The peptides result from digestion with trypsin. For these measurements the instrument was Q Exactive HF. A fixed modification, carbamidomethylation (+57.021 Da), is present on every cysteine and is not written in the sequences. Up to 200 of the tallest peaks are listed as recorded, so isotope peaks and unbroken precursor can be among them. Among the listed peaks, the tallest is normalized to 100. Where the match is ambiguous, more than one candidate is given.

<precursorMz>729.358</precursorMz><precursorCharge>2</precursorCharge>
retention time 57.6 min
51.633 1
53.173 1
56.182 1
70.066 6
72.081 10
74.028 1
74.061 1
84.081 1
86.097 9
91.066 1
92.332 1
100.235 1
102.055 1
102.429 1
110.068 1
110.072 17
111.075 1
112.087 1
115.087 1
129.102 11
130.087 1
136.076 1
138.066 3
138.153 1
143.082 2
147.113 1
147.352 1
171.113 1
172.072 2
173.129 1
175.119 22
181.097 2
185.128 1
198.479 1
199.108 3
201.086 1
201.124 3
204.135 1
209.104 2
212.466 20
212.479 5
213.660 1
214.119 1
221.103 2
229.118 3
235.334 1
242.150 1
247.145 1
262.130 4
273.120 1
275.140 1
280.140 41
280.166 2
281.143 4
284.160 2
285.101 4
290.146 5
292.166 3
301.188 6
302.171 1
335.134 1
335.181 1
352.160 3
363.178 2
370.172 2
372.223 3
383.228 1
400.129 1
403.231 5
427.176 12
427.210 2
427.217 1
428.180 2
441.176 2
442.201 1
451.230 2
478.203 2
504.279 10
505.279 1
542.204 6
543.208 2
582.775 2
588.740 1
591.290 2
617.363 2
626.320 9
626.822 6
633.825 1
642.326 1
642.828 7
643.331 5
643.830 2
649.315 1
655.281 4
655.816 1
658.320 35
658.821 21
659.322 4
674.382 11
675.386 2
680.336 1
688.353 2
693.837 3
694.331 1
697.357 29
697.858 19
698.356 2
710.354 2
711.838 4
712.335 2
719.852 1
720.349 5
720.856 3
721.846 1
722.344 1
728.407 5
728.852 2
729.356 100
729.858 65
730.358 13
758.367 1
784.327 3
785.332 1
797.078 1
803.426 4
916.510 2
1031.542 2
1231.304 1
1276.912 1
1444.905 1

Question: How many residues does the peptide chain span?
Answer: Its length is 13 residues.

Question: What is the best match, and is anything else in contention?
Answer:
* AAHM(ox)DLEGLTLDR 99%

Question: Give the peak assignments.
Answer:
* 74.061 = imm T
* 86.097 = imm L/I
* 102.055 = imm E
* 110.072 = imm H
* 111.075 = imm H 13C
* 112.087 = imm R-NH3
* 115.087 = a2
* 143.082 = b2
* 171.113 = int(GL)
* 175.119 = y1
* 201.124 = int(DL-CO)
* 209.104 = int(AH)
* 229.118 = int(DL)
* 262.130 = b3-H2O
* 273.120 = y2-NH3
* 280.140 = b3
* 281.143 = b3 13C
* 285.101 = int(HM(ox))
* 290.146 = y2
* 363.178 = b4-CH4SO
* 400.129 = int(HM(ox)D)
* 403.231 = y3
* 427.176 = b4
* 428.180 = b4 13C
* 478.203 = b5-CH4SO
* 504.279 = y4
* 505.279 = y4 13C
* 542.204 = b5
* 543.208 = b5 13C
* 591.290 = b6-CH4SO
* 617.363 = y5
* 626.320 = y11-CH4SO++
* 626.822 = y11-CH4SO++ 13C
* 649.315 = y11-H2O++
* 655.281 = b6
* 658.320 = y11++
* 658.821 = y11++ 13C
* 659.322 = y11++ 13C2
* 674.382 = y6
* 675.386 = y6 13C
* 693.837 = y12++
* 697.357 = precursor-CH4SO++
* 697.858 = precursor-CH4SO++ 13C
* 698.356 = precursor-CH4SO++ 13C2
* 720.349 = precursor-H2O++
* 720.856 = precursor-H2O++ 13C
* 729.356 = precursor++
* 729.858 = precursor++ 13C
* 730.358 = precursor++ 13C2
* 784.327 = b7
* 785.332 = b7 13C
* 803.426 = y7
* 916.510 = y8
* 1031.542 = y9

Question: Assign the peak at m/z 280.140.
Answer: m/z 280.140 = b3; the first 3 residues (AAH), charge 1+.

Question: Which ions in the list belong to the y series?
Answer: y1, y2, y3, y4, y5, y6, y7, y8, y9, y11 and y12.

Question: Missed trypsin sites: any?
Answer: No, none.

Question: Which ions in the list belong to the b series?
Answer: b2, b3, b4, b5, b6 and b7.